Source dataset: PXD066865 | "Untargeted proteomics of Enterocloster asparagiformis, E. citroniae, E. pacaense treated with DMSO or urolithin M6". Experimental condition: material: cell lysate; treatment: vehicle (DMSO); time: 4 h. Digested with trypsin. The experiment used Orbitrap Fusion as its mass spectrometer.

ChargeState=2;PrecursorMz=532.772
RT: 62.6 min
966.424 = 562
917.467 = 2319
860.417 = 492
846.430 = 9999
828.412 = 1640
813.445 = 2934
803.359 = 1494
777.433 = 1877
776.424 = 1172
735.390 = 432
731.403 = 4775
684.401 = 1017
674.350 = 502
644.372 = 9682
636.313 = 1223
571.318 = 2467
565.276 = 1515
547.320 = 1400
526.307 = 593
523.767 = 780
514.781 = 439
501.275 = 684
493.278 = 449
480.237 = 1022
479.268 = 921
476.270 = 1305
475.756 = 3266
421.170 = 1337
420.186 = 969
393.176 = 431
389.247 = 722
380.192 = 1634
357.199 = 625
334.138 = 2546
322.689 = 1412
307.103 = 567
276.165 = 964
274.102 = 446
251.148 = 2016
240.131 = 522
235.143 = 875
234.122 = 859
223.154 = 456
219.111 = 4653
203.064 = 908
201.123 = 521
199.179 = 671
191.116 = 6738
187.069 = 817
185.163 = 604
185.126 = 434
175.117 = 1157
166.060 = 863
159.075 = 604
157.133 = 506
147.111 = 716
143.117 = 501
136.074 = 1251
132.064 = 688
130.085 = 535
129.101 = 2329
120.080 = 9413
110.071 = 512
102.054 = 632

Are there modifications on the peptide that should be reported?
The answer is no.

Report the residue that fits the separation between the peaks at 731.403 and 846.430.
The spacing comes out at 115.027. That corresponds to aspartate (D), residue mass 115.027.

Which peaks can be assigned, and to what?
175.12 y1 +R, 276.17 y2 +T, 389.25 y3 +I, 547.32 y5 +AS, 644.37 y6 +P, 322.69 y6^2, 731.40 y7 +S, 846.43 y8 +D, 917.47 y9 +A, 219.11 b2 +FA, 334.14 b3 +D, 421.17 b4 +S, 357.20 y7-H2O^2, 828.41 y8-H2O, 191.12 a2, 393.18 a4, 523.77 parent-H2O^2, 159.08 AS internal, 187.07 AD internal, 201.12 SI internal, 203.06 DS internal, 274.10 ADS internal, 120.08 immonium F

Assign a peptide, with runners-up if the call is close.
FADSPASITR, very strong, 99%

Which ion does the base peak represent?
The peak at m/z 846.430 belongs to y8, i.e. the last 8 residues (DSPASITR), charge 1+.